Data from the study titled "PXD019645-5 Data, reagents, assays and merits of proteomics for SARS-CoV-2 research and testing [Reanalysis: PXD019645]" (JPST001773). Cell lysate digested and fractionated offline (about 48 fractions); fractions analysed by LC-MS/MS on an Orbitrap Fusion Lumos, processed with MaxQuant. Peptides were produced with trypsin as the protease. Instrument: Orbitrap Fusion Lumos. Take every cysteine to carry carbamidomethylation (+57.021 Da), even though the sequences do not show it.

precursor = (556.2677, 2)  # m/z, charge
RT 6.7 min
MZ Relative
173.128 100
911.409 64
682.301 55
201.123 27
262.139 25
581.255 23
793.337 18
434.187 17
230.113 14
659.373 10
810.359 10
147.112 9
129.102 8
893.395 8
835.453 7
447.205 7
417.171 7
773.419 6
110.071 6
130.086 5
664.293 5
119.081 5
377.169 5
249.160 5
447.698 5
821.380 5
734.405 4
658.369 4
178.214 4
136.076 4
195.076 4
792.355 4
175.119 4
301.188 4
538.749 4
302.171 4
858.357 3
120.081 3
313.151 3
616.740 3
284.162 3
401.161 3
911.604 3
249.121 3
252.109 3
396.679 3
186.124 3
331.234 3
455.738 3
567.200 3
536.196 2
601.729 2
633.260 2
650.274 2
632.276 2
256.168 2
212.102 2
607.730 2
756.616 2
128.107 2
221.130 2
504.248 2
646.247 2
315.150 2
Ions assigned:
147.112: y1
262.139: y2
377.169: y3
434.187: y4
581.255: y5
682.301: y6
810.359: y7
911.409: y8
201.123: b2
302.171: b3
129.102: y1-H2O
130.086: y1-NH3
664.293: y6-H2O
792.355: y7-H2O
793.337: y7-NH3
396.679: y7-H2O^2+
893.395: y8-H2O
447.205: y8-H2O^2+
447.698: y8-NH3^2+
284.162: b3-H2O
173.128: a2
212.102: int(TQ-H2O)
230.113: int(TQ)
249.121: int(TF)
120.081: Imm-F
Putative IDs:
#1 SLTQTFGDDK (0.99)
Modified residues: none
Calculated mass: 1110.5193 Da
Matched intensity: 75%
Bond coverage: 8 of 9
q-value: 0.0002
Observed mass: 1110.521 Da
Stretches of unproven order: S1-L2